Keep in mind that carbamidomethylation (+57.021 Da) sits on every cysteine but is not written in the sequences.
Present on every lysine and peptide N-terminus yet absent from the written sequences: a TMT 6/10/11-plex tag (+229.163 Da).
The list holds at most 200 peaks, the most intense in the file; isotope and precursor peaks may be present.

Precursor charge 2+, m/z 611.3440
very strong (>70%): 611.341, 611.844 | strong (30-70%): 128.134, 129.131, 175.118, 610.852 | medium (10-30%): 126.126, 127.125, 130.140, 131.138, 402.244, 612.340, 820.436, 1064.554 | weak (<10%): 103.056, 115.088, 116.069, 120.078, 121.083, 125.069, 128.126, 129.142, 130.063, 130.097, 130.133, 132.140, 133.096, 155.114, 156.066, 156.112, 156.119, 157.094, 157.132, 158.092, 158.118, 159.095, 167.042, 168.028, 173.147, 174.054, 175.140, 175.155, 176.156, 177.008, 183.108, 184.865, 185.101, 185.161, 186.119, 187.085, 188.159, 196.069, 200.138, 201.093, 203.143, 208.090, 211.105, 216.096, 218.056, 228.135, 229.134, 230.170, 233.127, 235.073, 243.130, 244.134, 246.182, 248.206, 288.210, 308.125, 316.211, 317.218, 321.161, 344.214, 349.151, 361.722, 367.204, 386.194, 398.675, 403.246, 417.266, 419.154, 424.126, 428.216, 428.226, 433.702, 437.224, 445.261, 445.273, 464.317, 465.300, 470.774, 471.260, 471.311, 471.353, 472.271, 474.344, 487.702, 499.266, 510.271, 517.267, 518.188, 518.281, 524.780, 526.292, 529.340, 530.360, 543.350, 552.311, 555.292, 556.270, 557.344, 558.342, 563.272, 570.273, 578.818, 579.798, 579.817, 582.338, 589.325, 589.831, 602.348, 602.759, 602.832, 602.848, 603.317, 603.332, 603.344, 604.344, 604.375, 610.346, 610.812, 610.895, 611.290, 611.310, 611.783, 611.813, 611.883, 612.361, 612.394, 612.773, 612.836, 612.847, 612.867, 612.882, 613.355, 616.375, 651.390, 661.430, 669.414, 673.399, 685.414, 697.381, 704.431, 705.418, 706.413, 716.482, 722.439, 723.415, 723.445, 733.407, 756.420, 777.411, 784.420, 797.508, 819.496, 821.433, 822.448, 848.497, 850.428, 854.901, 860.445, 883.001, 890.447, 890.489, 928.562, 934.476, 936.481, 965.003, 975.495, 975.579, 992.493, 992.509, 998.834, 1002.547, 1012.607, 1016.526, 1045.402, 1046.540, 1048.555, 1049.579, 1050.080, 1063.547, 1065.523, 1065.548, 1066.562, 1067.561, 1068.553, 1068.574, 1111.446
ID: NTIFN[Deamidated]NLR - 0.99
Formula: C51[13C]4H89N14[15N]O16; Order not fixed by the main ion series: none
Peak assignments: 120.08 -> Imm-F, 126.13 -> tag reporter, 127.13 -> tag reporter, 128.13 -> tag reporter, 128.13 -> tag reporter, 129.13 -> tag reporter, 129.14 -> tag reporter, 130.13 -> tag reporter, 130.14 -> tag reporter, 131.14 -> tag reporter, 132.14 -> tag reporter M+1, 158.09 -> y1-NH3, 159.10 -> y1-NH3 M+1, 175.12 -> y1, 230.17 -> cleaved tag, 316.21 -> a1, 344.21 -> b1, 402.24 -> y3, 403.25 -> y3 M+1, 417.27 -> a2, 428.23 -> b2-NH3, 445.26 -> b2, 517.27 -> y4, 558.34 -> b3, 602.83 -> precursor-NH3++, 603.33 -> precursor-NH3++ M+1, 611.34 -> precursor++, 611.84 -> precursor++ M+1, 612.34 -> precursor++ M+2, 705.42 -> b4, 777.41 -> y6, 820.44 -> b5, 821.43 -> b5 M+1, 860.45 -> y7-H2O, 934.48 -> b6

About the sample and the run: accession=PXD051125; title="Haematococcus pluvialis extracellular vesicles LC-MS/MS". The study profiles the proteins of extracellular vesicles isolated from the culture medium of the microalga Haematococcus pluvialis at three growth stages (green vegetative motile, green nonmotile, red nonmotile cyst), grown under high light and sodium acetate stress. Two biological replicates per stage were TMT-labelled, pooled, and fractionated by HPLC before LC-MS/MS. Experimental condition: organism: Haematococcus pluvialis; material: extracellular vesicles from culture medium; treatment: high light (350 µmol/m2/s) and sodium acetate (45 mM) stress; extract: exosome protein extraction kit, tryptic peptides; method: TMT labelling, HPLC fractionation, LC-MS/MS. Digestion protease: trypsin.